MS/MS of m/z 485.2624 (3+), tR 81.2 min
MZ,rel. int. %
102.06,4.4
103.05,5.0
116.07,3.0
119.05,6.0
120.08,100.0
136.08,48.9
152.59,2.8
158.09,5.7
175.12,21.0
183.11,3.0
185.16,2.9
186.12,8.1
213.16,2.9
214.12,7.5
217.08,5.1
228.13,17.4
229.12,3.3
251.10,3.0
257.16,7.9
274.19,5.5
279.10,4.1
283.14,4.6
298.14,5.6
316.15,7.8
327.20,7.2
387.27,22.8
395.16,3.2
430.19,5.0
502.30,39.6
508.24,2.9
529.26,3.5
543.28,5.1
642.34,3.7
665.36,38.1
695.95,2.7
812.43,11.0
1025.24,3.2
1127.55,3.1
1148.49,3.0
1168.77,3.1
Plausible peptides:
1. INVSEVFYDLVR (0.99)
Matched intensity: 88%
Labelled peaks: 175.12 y1 | 274.19 y2 | 387.27 y3 | 502.30 y4 | 665.36 y5 | 812.43 y6 | 228.13 b2 | 327.20 b3 | 543.28 b5 | 158.09 y1-NH3 | 257.16 y2-NH3 | 185.16 int. LV-CO | 186.12 int. NV-CO | 213.16 int. LV | 214.12 int. NV | 217.08 int. SE | 229.12 int. EV | 251.10 int. YD-CO | 279.10 int. YD | 298.14 int. VSE-H2O | 316.15 int. VSE | 430.19 int. NVSE | 102.06 imm. E | 120.08 imm. F | 136.08 imm. Y

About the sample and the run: Digest: trypsin. Fragmentation type: HCD.